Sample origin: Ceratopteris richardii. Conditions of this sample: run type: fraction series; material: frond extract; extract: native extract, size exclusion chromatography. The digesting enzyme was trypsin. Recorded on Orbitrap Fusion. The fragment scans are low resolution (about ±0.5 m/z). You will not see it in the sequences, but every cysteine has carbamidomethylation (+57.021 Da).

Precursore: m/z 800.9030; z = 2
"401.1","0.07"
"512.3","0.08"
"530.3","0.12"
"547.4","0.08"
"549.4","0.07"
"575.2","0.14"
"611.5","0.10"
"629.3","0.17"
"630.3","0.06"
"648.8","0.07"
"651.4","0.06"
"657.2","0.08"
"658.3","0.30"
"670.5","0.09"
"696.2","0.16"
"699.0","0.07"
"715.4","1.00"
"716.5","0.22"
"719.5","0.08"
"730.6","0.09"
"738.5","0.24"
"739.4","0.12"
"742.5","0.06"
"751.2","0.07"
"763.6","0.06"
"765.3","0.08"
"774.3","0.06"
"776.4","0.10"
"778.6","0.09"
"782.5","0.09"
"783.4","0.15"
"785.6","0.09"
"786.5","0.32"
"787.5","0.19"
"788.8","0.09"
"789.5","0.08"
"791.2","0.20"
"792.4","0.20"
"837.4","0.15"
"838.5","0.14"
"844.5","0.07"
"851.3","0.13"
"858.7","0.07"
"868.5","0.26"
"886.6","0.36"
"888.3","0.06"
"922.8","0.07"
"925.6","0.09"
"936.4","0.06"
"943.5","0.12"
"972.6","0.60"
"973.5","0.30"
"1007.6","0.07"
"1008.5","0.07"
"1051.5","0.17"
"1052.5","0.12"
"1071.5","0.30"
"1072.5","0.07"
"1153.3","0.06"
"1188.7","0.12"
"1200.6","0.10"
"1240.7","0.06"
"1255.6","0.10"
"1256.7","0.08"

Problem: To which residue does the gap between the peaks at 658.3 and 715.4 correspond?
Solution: Observed difference: 57.1. Matching residue: glycine (G). Residue mass: 57.0.

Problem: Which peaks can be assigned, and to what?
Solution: 658.3: y6+, 715.4: y7+, 786.5: y8+, 972.6: y9+, 1071.5: y10+, 1200.6: y11+, 530.3: b5+, 629.3: b6+, 886.6: b8+, 943.5: b9+, 1240.7: b12+, 512.3: b5-H2O+, 868.5: b8-H2O+, 925.6: b9-H2O+, 630.3: b6+ isotope, 716.5: y7+ isotope, 787.5: y8+ isotope, 973.5: y9+ isotope, 1072.5: y10+ isotope

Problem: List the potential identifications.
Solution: TGELEVWAGPLSGER, probability 0.99